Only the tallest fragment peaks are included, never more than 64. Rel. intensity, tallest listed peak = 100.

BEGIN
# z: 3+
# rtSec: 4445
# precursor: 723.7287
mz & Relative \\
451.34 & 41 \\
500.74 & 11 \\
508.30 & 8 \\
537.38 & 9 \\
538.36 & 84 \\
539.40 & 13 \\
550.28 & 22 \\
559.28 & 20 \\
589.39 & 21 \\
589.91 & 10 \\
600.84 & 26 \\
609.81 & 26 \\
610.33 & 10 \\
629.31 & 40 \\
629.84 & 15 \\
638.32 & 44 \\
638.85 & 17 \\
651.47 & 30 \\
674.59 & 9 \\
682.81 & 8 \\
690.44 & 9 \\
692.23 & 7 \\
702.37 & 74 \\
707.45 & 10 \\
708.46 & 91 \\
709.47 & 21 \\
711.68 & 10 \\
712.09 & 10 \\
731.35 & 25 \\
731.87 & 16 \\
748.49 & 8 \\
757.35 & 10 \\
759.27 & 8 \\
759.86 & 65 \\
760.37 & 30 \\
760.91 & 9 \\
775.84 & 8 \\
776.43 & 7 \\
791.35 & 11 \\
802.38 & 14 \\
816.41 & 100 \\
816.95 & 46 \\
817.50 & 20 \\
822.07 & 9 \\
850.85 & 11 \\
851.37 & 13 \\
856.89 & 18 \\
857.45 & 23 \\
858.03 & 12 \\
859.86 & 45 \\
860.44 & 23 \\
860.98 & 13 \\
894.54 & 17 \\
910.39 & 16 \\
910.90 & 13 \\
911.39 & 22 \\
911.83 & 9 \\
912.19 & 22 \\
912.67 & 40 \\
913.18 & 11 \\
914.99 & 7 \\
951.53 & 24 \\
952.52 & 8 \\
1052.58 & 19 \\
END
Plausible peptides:
1) (tmtpro)-DHSLC(cam)TVTGWGLSK(tmtpro) | confident, 99%
Modifications: a TMTpro tag on the N-terminus, carbamidomethylation on C5 and a TMTpro tag on K14
Formula: C83[13C]14H155N21[15N]4O28S
Calculated mass: 2168.1545 Da
Precursor error: +4.5 ppm
Explained intensity: 51%
Backbone bonds with an ion: 8 of 13
Protein: Probable threonine protease PRSS50 (PRSS50, A0A5F7ZGK0)
Species: Macaca mulatta
Explained peaks: 451.34 (y1), 538.36 (y2), 539.40 (y2 M+1), 559.28 (b7++), 609.81 (b8++), 629.31 (b9-H2O++), 638.32 (b9++), 651.47 (y3), 690.44 (y4-H2O), 708.46 (y4), 709.47 (y4 M+1), 731.35 (b10++), 757.35 (b4), 759.86 (b11++), 816.41 (b12++), 859.86 (b13++), 894.54 (y5), 951.53 (y6), 952.52 (y6 M+1), 1052.58 (y7)

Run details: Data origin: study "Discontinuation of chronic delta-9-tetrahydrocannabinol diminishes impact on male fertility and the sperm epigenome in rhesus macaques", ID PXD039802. The biological source of the sample is Macaca mulatta. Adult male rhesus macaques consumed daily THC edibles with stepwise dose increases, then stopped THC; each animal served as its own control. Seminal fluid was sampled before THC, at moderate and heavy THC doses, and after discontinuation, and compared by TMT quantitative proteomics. Sample conditions: run type: fraction series; material: seminal fluid; mixed conditions: pre-THC, moderate THC, heavy THC and post-discontinuation samples plus pooled reference. Proteins were proteolysed with trypsin. The instrument used was Orbitrap Fusion. Fragment masses are of low resolution, good to about 0.5 m/z.